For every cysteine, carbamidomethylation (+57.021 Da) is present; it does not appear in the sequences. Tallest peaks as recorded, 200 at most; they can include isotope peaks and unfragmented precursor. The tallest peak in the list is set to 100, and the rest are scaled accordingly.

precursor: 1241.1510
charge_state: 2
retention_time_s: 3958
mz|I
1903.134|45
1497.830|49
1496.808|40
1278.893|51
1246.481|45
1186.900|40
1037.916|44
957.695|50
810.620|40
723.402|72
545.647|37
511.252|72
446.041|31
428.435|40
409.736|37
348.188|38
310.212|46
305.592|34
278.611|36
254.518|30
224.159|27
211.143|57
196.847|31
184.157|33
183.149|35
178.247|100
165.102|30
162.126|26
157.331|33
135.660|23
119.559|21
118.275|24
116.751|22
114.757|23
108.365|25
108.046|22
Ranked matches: {"AVPIVESM[Oxidation]AAM[Oxidation]TILDALLVYNSK": 0.60}
Precursor neutral mass: 2480.287 Da
Matched peaks: y3 = 348.188; y4 = 511.252; y6 = 723.402; y13 = 1496.808

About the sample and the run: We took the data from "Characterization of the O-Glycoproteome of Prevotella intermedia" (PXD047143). The sample material stems from Prevotella intermedia ATCC 25611 = DSM 20706. Experimental condition: strain: ATCC 25611. The enzyme used for digestion was trypsin. Instrument for these spectra: Orbitrap Fusion Lumos.